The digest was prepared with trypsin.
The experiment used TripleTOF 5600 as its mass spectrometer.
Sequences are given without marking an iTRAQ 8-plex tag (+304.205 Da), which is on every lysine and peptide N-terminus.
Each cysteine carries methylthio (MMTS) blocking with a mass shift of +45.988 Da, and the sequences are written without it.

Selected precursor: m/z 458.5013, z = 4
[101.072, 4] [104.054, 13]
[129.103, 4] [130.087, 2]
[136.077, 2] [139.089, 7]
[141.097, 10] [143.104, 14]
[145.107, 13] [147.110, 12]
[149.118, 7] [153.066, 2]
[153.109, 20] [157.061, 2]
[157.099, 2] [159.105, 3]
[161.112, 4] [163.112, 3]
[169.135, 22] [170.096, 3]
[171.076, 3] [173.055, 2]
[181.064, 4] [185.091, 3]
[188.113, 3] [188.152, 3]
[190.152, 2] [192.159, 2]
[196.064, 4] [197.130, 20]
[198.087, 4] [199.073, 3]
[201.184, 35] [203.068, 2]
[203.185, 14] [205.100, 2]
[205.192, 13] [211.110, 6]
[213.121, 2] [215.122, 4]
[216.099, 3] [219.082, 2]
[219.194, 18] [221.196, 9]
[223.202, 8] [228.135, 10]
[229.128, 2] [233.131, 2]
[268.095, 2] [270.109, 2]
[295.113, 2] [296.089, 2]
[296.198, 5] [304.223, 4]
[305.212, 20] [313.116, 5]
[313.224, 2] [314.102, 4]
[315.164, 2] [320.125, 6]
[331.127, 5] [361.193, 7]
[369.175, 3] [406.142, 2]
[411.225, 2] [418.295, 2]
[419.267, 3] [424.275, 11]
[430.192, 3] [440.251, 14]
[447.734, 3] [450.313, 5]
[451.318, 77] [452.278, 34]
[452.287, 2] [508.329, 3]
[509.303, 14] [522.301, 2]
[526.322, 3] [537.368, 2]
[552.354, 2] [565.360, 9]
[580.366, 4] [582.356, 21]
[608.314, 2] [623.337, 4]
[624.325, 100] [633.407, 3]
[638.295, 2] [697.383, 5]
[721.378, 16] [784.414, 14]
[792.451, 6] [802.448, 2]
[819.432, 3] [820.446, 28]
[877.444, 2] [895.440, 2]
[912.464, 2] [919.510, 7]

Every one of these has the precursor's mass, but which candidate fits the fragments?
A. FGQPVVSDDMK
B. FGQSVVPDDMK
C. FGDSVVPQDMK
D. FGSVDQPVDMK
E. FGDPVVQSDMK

Answer: E

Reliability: confident
Ions assigned: 624.325 = b3, 451.318 = y1, 452.278 = b1, 820.446 = b5, 582.356 = y2, 305.212 = tag ion, 721.378 = b4, 509.303 = b2, 784.414 = y4, 104.054 = immonium M, 228.135 = internal VQ, 919.510 = b6, 792.451 = a5, 296.198 = internal PVV, 697.383 = y3, 447.734 = y5-H2O^2, 369.175 = internal GDPV, 430.192 = internal VQSD, 895.440 = y5-NH3, 173.055 = internal GD, 315.164 = internal VQS, 270.109 = internal GDP, 912.464 = y5